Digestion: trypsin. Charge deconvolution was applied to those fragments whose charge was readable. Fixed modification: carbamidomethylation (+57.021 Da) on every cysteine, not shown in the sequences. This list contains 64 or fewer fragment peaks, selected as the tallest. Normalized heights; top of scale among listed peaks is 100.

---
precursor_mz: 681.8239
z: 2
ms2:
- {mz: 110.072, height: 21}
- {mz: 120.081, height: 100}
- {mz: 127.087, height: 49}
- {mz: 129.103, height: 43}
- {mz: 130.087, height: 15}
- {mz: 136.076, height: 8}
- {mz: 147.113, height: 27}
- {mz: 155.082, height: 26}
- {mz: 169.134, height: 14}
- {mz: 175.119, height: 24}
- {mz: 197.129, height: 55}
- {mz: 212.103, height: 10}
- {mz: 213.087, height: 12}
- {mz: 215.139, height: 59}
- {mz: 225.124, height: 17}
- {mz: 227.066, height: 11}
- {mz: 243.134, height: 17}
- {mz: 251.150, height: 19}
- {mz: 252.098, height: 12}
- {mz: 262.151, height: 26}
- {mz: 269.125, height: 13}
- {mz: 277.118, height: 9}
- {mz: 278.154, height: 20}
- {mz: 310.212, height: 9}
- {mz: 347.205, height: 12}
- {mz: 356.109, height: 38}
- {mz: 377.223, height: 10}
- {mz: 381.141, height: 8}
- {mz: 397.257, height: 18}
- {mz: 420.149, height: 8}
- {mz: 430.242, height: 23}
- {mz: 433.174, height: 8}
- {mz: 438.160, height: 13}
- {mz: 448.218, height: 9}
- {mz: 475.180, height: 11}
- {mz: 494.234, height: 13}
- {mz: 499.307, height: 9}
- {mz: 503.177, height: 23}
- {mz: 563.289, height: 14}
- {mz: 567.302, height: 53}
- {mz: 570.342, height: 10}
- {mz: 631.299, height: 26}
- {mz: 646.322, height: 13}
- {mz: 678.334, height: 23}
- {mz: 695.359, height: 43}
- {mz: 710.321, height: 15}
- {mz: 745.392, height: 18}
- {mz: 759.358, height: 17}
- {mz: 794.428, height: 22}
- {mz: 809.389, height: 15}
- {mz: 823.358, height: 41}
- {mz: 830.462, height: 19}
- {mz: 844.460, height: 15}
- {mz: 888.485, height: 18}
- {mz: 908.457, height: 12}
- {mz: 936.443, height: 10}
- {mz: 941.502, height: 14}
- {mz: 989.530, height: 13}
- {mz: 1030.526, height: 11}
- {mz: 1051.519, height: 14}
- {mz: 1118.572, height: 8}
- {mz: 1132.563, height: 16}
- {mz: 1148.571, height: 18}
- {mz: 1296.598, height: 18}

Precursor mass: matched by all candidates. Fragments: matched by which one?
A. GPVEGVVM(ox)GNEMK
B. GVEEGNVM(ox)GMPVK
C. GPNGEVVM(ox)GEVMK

The peptide is GPNGEVVM(ox)GEVMK (C). Matched b and y ion counts: 3 for A, 2 for B and 9 for C.

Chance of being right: 0.99
Annotation: 147.113 -> y1, 278.154 -> y2, 377.223 -> y3, 563.289 -> y5, 710.321 -> y6, 809.389 -> y7, 908.457 -> y8, 155.082 -> b2, 269.125 -> b3, 129.103 -> y1-H2O, 130.087 -> y1-NH3, 646.322 -> y6-CH4SO, 745.392 -> y7-CH4SO, 844.460 -> y8-CH4SO, 1030.526 -> y10-CH4SO, 252.098 -> b3-NH3, 438.160 -> b5-NH3, 127.087 -> a2